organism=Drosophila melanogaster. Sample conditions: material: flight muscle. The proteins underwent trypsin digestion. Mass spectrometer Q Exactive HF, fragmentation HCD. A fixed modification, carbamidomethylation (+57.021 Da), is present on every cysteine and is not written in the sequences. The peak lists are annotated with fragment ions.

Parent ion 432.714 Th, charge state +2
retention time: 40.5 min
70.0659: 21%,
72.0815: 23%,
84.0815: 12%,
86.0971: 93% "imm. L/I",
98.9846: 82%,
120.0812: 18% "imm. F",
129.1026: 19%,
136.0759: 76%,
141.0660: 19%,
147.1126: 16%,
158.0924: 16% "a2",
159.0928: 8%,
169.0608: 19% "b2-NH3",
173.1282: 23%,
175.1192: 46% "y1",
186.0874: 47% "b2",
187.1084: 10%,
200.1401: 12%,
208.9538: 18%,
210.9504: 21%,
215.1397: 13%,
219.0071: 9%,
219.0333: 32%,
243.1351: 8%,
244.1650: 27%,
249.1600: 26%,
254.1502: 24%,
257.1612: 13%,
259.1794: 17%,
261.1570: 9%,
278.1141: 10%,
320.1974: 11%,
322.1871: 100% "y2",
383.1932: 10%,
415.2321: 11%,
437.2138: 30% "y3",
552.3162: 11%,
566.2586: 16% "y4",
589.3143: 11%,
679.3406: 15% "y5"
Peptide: ANLEDFR
Estimated probability: 0.98
Mods: none
Molecular formula: C37H57N11O13
Calculated mass: 863.4137 Da
Matched intensity: 40%
Cleavages seen: 5 of 6
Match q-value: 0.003
Residues the ladder does not order: A1-N2